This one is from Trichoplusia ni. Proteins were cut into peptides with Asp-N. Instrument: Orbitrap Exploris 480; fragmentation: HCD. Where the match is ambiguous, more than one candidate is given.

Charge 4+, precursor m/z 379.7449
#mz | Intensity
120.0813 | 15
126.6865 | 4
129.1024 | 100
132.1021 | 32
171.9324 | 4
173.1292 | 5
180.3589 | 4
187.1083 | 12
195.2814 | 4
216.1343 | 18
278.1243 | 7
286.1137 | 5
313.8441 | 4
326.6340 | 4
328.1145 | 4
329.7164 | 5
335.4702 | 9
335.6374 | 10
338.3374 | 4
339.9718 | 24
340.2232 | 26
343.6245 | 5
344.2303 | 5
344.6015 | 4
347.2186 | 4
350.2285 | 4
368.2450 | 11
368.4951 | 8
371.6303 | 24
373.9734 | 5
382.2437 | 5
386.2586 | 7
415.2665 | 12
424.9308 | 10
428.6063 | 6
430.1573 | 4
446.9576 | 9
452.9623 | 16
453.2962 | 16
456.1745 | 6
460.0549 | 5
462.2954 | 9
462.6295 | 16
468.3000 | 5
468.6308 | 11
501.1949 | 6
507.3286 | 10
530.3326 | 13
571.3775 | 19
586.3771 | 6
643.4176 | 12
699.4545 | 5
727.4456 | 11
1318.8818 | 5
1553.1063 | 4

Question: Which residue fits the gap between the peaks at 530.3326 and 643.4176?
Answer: Subtraction gives 113.0850, which matches the residue mass of leucine or isoleucine (L/I) (113.0841).

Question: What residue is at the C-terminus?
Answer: Leucine or isoleucine [L/I].

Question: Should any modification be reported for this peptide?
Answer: No, none to report.

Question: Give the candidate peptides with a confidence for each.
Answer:
1. SKKSKVSKLRELI	0.99

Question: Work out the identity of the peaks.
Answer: [(132.10, "y1"), (216.13, "b2"), (329.72, "b6++"), (344.23, "b3"), (386.26, "y6++"), (462.30, "b12+++"), (530.33, "y4"), (643.42, "y5"), (727.45, "b7-H2O")]

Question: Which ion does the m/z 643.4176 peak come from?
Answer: For m/z 643.4176, the assignment is y5: the last 5 residues (LRELI), charge 1+.

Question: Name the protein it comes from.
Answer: AT-rich interactive domain-containing protein 4A isoform X2 (LOC113504862, A0A7E5WQX1), residues 1011 to 1023.